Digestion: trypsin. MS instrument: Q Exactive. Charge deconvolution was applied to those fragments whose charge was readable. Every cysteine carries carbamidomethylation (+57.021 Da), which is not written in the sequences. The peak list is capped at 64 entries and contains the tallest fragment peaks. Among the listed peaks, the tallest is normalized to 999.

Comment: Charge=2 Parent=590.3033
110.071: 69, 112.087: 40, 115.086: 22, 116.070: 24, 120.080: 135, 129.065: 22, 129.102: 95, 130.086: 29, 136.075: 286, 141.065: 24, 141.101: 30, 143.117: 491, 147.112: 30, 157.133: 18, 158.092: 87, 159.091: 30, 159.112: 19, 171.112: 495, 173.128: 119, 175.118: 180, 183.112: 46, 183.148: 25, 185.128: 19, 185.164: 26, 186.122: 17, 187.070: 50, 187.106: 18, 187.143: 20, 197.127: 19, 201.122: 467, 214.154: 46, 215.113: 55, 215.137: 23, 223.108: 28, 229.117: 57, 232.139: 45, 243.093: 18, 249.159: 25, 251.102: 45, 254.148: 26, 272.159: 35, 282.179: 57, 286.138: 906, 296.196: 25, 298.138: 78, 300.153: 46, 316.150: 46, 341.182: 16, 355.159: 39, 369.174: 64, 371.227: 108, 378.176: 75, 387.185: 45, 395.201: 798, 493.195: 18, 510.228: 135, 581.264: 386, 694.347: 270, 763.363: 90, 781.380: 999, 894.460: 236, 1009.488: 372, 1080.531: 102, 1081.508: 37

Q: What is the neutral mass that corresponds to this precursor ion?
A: 1178.592 Da = 2 × (m/z − 1.00728).

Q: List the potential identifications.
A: VADISLADYGR
Reliability: 0.99

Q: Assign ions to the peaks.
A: 175.118 [y1]; 232.139 [y2]; 395.201 [y3]; 510.228 [y4]; 581.264 [y5]; 694.347 [y6]; 781.380 [y7]; 894.460 [y8]; 1009.488 [y9]; 1080.531 [y10]; 171.112 [b2]; 286.138 [b3]; 158.092 [y1-NH3]; 215.113 [y2-NH3]; 378.176 [y3-NH3]; 763.363 [y7-H2O]; 143.117 [a2]; 157.133 [internal LA-CO]; 173.128 [internal IS-CO]; 183.112 [internal IS-H2O]; 185.128 [internal LA]; 187.070 [internal AD]; 201.122 [internal IS]; 229.117 [internal DI]; 254.148 [internal SLA-H2O]; 272.159 [internal SLA]; 298.138 [internal DIS-H2O]; 300.153 [internal ADI]; 316.150 [internal DIS]; 387.185 [internal ADIS]; 112.087 [Imm-R-NH3]; 136.075 [Imm-Y]